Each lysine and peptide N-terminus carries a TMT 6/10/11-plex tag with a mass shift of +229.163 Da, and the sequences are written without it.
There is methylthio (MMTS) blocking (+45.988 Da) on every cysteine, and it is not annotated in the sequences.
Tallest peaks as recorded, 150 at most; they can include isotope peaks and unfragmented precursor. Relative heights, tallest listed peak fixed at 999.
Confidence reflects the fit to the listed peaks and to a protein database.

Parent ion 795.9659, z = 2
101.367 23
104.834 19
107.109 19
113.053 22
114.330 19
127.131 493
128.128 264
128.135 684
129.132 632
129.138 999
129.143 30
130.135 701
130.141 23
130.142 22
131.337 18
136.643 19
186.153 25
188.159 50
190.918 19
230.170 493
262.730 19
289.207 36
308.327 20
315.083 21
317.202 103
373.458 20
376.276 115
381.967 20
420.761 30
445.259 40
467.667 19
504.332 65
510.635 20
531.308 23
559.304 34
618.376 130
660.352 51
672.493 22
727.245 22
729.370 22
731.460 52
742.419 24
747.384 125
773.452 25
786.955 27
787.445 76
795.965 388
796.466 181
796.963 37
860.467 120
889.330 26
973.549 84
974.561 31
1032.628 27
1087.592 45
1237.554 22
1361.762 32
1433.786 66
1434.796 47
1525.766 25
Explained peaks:
* 127.13 = reporter
* 128.13 = reporter
* 128.14 = reporter
* 129.13 = reporter
* 129.14 = reporter
* 129.14 = reporter
* 130.14 = reporter
* 130.14 = reporter
* 130.14 = reporter
* 230.17 = tag ion
* 289.21 = a(1)+
* 317.20 = b(1)+
* 376.28 = y(1)+
* 445.26 = b(2)+
* 504.33 = y(2)+
* 531.31 = a(3)+
* 559.30 = b(3)+
* 618.38 = y(3)+
* 660.35 = b(4)+
* 729.37 = b(5)-H2O+
* 731.46 = y(4)+
* 747.38 = b(5)+
* 786.96 = prec-H2O++
* 787.45 = prec-NH3++
* 795.97 = prec++
* 796.47 = prec++ 13C
* 796.96 = prec++ 13C2
* 860.47 = b(6)+
* 973.55 = b(7)+
* 974.56 = b(7)+ 13C
* 1032.63 = y(7)+
* 1087.59 = b(8)+
First choice: SQNTSLINQK
ID confidence: 99%
Formula: C62[13C]8H121N17[15N]2O22
Calculated monoisotopic mass: 1589.9143 Da
Mass error: +1.9 ppm
Matched intensity: 90%
Protein match: Myosin-7 (MYH7, G1TW48)
Location: 1718-1727
Organism: Oryctolagus cuniculus
Specificity: one end was not made by the enzyme
Order taken from the database: none

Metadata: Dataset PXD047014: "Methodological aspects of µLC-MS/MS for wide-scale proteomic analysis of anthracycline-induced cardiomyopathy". The sample material stems from Oryctolagus cuniculus. The study tests whether microflow LC-MS/MS can replace nanoflow LC-MS/MS for deep TMT-based proteomics, applied to rabbit left ventricular myocardium from severe daunorubicin-induced cardiomyopathy. Three daunorubicin-treated and three saline control rabbits were TMT-labelled, pooled, and analysed after 1D or 2D (high-pH fractionation) separation. The sample: strain: New Zealand White; material: left ventricular myocardium; tmt channels: daunorubicin-treated and saline control, 3 animals each. Digestion enzyme: trypsin. These are HCD spectra acquired on Q Exactive.